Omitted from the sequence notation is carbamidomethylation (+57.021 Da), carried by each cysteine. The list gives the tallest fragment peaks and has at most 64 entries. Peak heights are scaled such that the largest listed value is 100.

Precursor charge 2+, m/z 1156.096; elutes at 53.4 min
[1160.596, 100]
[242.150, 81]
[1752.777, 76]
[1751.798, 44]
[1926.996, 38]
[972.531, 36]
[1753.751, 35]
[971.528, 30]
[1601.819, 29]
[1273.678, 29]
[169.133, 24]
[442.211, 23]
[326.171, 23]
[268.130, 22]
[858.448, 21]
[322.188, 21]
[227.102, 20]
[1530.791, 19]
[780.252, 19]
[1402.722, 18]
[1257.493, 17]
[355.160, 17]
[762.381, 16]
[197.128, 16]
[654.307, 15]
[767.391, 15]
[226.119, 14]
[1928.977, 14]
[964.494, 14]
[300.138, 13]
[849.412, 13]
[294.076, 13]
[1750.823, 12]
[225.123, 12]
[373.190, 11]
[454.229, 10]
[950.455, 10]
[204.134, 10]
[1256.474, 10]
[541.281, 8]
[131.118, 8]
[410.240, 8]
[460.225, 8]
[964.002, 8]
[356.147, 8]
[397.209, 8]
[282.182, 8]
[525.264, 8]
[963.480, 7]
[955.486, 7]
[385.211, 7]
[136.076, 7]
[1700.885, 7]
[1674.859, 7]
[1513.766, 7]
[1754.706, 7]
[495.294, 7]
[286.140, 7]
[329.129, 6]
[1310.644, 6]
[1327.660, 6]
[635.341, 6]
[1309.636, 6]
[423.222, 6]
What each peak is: 322.188 = y2 +FR; 762.381 = y6; 849.412 = y7 +S; 950.455 = y8 +T; 1160.596 = y10 +PL; 1273.678 = y11 +L; 1402.722 = y12 +E; 1530.791 = y13 +Q; 1601.819 = y14 +A; 1700.885 = y15 +V; 1926.996 = y17 +PE; 964.002 = y17^2+; 286.140 = b3 +STP; 385.211 = b4 +V; 1513.766 = y13-NH3; 955.486 = y17-NH3^2+; 268.130 = b3-H2O; 326.171 = int VPE; 397.209 = int PEVA; 423.222 = int PVPE; 525.264 = int PEVAQ; 654.307 = int PEVAQE
Top hit: STPVPEVAQELPLTSPVEDFR
Reliability: confident, 99%
PTMs: none; Calculated mass: 2310.1743 Da; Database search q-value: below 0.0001; Protein match: Occludin (OCLN, A2VE81); Protein's organism: Bos taurus; Measured neutral mass: 2310.177 Da; Order taken from the database: S1-P3, P5-E6, P12-L13, P16-D19, F20-R21

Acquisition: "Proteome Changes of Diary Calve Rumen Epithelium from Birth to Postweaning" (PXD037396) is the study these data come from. Organism: Bos taurus. Conditions of this sample: strain: Holstein; material: rumen epithelium. Digestion of the proteins employed trypsin. Mass spectrometer: Q Exactive HF. Fragmentation method: HCD.